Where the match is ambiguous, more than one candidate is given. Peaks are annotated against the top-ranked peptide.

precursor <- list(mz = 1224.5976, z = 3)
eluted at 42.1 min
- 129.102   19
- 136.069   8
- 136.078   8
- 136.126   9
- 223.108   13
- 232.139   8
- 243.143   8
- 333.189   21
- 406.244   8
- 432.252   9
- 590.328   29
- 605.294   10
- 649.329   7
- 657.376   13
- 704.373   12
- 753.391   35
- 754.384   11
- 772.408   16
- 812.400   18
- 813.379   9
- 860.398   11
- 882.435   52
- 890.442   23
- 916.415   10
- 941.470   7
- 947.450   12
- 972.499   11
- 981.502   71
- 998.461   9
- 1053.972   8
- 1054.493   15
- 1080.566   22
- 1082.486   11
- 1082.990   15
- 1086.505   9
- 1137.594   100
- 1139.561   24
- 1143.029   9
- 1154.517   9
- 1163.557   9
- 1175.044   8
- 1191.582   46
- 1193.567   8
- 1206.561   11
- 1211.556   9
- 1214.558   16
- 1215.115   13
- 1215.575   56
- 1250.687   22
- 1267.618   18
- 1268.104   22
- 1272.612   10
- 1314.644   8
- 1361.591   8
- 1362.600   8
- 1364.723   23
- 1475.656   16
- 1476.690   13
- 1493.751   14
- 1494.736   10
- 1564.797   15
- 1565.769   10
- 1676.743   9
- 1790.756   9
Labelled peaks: y2 = 232.139; y3 = 333.189; y4 = 432.252; y6 = 590.328; y7 = 753.391; y8 = 882.435; y9 = 981.502; y10 = 1080.566; y11 = 1137.594; y12 = 1250.687; y14 = 1494.736; y15 = 1565.769; y24++ = 1314.644; b5 = 605.294; b6 = 704.373; b8 = 890.442; b9 = 947.450; b11 = 1191.582; b22++ = 1211.556; b23++ = 1268.104; b16-NH3++ = 860.398; a2 = 223.108; imm. Y = 136.078
Sequence: SYPTRVGEGPFPTEMSLQEAEDLGVVEYGTVTGR
Probability correct: 65%
Competing matches: SYPTRVGEGPFPTEMSLQEAENLGVVEYGTVTGR as its M+1 isotope (confidence 35%)
More than one sequence is compatible with the scan.
Neutral mass: 3670.771 Da

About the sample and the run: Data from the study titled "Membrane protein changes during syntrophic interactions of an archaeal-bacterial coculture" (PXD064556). Species listed for the study: Nitratidesulfovibrio vulgaris str. Hildenborough and Methanococcus maripaludis S2. Sample conditions: treatment: monoculture; material: whole cells; medium: CCMA medium, anaerobic, 37 °C; time: stationary phase. Protease for the digest: trypsin. Setup: Orbitrap Exploris 480, HCD.